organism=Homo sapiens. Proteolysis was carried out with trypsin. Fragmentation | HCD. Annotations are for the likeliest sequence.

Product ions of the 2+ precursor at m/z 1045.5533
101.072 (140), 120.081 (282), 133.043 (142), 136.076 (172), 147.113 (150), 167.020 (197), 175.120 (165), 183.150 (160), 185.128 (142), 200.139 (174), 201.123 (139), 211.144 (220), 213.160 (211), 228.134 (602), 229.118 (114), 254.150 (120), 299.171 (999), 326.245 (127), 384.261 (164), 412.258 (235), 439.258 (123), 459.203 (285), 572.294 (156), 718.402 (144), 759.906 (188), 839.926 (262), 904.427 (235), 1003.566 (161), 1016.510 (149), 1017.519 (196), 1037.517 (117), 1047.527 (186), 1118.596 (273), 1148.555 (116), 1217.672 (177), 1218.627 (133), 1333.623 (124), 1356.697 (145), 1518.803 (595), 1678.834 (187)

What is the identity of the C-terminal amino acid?
That is lysine (K).

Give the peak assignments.
y1 +K = 147.113 | y6 = 718.402 | y9 +TAI = 1003.566 | y10 +N(deam) = 1118.596 | y11 +V = 1217.672 | y14 +PGF = 1518.803 | y14^2+ = 759.906 | y15 +C(cam) = 1678.834 | y15^2+ = 839.926 | b2 +LN = 228.134 | b3 +A = 299.171 | b4 +I = 412.258 | a2 = 200.139 | a4 = 384.261 | internal-AI = 185.128 | internal-SI = 201.123 | internal-NAIC(cam) = 459.203 | imm F = 120.081 | imm C(cam) = 133.043

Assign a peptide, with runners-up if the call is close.
LNAIC(cam)PGFVN(deam)TAILESIEK 0.99

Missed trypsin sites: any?
Zero.